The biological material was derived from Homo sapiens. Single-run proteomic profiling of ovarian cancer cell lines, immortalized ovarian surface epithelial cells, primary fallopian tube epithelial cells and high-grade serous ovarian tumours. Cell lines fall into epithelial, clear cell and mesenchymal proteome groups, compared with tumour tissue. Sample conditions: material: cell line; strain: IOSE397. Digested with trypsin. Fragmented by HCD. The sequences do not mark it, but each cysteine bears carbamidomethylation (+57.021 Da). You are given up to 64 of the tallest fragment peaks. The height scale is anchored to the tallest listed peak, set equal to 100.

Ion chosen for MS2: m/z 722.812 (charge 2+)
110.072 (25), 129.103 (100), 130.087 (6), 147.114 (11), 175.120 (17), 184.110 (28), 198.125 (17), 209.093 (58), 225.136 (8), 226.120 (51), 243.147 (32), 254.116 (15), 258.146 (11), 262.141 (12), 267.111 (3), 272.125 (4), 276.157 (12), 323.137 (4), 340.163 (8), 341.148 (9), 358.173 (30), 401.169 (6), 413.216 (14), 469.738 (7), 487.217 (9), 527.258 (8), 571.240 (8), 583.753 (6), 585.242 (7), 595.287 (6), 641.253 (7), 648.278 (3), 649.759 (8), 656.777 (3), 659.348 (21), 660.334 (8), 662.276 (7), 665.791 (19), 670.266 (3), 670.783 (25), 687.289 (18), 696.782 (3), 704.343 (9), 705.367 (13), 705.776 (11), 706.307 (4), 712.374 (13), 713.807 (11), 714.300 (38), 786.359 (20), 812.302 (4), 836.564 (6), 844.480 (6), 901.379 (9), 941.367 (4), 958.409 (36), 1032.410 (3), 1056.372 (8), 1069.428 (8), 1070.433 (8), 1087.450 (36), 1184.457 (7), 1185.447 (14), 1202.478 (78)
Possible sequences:
  NKDEGDVCNHEK, probability 0.99
Mods: only the fixed ones
Formula: C56H89N19O24S
Monoisotopic mass: 1443.6049 Da
Matched intensity: 66%
Protein match: Calcium uptake protein 1, mitochondrial (MICU1, Q9BPX6)
Species: Homo sapiens
Residues whose order the peaks leave open: none
Ions assigned: 147.11 y1+, 276.16 y2+, 413.22 y3+, 527.26 y4+, 687.29 y5+, 786.36 y6+, 901.38 y7+, 958.41 y8+, 1087.45 y9+, 1202.48 y10+, 665.79 y11++, 243.15 b2+, 358.17 b3+, 487.22 b4+, 1032.41 b9+, 585.24 b10++, 649.76 b11++, 129.10 y1-H2O+, 130.09 y1-NH3+, 258.15 y2-H2O+, 670.27 y5-NH3+, 1070.43 y9-NH3+, 1185.45 y10-NH3+, 225.14 b2-H2O+, 226.12 b2-NH3+, 340.16 b3-H2O+, 341.15 b3-NH3+, 641.25 b6-H2O+, 713.81 p-H2O++, 714.30 p-NH3++, 267.11 int HE, 272.13 int GDV, 401.17 int EGDV, 110.07 immonium H